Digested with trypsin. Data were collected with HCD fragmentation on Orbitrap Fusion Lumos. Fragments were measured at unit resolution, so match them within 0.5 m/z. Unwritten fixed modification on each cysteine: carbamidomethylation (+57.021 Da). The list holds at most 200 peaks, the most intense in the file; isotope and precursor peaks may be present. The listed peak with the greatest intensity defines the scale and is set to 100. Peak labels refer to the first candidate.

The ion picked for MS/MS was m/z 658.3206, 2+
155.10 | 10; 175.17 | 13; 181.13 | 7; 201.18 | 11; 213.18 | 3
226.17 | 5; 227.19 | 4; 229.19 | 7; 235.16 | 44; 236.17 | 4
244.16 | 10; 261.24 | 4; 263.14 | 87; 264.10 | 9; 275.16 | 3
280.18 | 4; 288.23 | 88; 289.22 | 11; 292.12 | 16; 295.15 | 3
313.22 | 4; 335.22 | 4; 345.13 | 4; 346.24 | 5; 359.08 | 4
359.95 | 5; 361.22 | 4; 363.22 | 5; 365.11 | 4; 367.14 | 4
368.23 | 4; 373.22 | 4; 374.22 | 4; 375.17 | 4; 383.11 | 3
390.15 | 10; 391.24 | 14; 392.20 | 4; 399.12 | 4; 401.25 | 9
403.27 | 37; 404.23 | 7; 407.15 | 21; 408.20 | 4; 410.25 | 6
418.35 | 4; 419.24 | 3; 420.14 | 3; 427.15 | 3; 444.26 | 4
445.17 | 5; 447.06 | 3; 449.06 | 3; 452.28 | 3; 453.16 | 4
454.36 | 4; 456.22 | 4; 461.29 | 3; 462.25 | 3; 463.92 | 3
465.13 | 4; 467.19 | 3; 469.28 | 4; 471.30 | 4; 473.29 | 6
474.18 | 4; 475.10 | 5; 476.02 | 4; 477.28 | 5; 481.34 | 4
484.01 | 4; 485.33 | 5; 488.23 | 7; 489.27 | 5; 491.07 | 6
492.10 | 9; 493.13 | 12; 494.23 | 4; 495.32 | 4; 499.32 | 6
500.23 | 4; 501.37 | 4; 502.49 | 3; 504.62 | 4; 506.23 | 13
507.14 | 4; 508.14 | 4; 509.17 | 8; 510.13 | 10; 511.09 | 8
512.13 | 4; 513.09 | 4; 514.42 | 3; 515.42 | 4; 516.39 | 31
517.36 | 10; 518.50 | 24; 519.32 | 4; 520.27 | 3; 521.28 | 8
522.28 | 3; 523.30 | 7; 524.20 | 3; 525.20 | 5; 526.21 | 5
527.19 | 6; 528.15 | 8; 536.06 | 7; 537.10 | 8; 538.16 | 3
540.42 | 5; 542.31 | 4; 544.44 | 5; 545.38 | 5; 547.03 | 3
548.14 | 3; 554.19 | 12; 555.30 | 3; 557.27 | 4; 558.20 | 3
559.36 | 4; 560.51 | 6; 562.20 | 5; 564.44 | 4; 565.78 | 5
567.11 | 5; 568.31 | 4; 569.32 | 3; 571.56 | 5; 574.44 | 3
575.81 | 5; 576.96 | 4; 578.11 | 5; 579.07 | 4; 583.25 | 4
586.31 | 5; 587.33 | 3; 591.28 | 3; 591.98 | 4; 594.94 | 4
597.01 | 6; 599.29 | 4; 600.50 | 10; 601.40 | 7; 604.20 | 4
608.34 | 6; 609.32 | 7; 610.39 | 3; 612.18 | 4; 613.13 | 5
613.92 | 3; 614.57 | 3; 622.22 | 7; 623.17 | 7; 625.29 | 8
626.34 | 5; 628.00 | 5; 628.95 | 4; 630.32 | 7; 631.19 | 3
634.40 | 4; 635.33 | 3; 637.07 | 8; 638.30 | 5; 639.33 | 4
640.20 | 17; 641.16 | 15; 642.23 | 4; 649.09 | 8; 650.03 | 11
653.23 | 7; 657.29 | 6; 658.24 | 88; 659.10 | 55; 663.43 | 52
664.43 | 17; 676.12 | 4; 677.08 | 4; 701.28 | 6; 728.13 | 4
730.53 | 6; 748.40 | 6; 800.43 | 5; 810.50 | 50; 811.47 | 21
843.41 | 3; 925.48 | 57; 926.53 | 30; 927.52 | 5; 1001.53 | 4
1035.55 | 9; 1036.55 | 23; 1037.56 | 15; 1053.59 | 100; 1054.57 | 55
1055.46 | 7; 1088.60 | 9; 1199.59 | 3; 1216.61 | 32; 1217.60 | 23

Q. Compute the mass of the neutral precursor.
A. Result 1314.627 Da; calc: (m/z − 1.00728) × 2.

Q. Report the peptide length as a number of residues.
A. 10 residues long.

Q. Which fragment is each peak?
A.
175.17  y1
235.16  a2
263.14  b2
288.23  y2
363.22  a3
373.22  b3-H2O
374.22  b3-NH3
391.24  b3
392.20  b3 iso1
403.27  y3
404.23  y3 iso1
488.23  b4-H2O
506.23  b4
507.14  b4 iso1
516.39  y4
517.36  y4 iso1
518.50  y8-H2O(2+)
653.23  b5
663.43  y5
664.43  y5 iso1
800.43  b6
810.50  y6
811.47  y6 iso1
925.48  y7
926.53  y7 iso1
1035.55  y8-H2O
1036.55  y8-NH3
1037.56  y8-NH3 iso1
1053.59  y8
1054.57  y8 iso1
1216.61  y9
1217.60  y9 iso1

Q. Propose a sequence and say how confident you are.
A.
1. VM(diox)QDFFIDLR (90%)

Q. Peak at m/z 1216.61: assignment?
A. m/z 1216.61 is identified as y9, representing the last 9 residues (MQDFFIDLR), charge 1+.

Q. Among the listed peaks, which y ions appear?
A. y1, y2, y3, y4, y5, y6, y7, y8 and y9.

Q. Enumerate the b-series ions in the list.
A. b2, b3, b4, b5 and b6.